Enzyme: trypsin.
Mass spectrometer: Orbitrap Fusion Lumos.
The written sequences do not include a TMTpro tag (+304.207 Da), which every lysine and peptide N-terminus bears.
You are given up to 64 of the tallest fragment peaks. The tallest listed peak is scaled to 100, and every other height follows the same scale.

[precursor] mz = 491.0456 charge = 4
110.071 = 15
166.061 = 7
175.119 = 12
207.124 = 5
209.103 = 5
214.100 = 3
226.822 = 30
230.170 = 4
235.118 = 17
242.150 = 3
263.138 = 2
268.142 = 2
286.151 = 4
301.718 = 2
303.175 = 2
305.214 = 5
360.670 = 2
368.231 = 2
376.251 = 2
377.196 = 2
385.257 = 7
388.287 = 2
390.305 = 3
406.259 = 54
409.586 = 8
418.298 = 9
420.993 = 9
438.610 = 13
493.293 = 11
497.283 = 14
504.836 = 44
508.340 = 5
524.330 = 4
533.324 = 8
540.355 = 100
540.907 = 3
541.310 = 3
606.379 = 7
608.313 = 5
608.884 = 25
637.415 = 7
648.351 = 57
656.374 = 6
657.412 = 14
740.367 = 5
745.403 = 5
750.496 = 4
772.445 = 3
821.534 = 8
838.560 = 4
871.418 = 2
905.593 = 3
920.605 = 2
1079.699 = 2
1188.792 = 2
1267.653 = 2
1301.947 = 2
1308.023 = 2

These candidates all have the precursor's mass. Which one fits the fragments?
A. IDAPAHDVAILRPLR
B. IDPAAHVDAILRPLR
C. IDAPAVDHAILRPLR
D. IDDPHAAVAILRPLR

Answer D: IDDPHAAVAILRPLR. Matched b and y ions per candidate: 6 for A, 6 for B, 6 for C and 15 for D.

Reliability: high
Peaks accounted for: {"y1": 175.119, "y3": 385.257, "y7": 838.560, "y9++": 504.836, "y10": 1079.699, "y10++": 540.355, "y11++": 608.884, "y11+++": 406.259, "y12++": 657.412, "y12+++": 438.610, "y14++": 772.445, "b1": 418.298, "b2": 533.324, "b3": 648.351, "b4": 745.403, "y3-NH3": 368.231, "y4-NH3": 524.330, "y5-NH3": 637.415, "y6-NH3": 750.496, "y7-NH3": 821.534, "y8-NH3": 920.605, "a1": 390.305, "int. PH-CO": 207.124, "int. HA": 209.103, "int. PH": 235.118, "int. AAV": 242.150, "immonium H": 110.071, "tag ion": 305.214}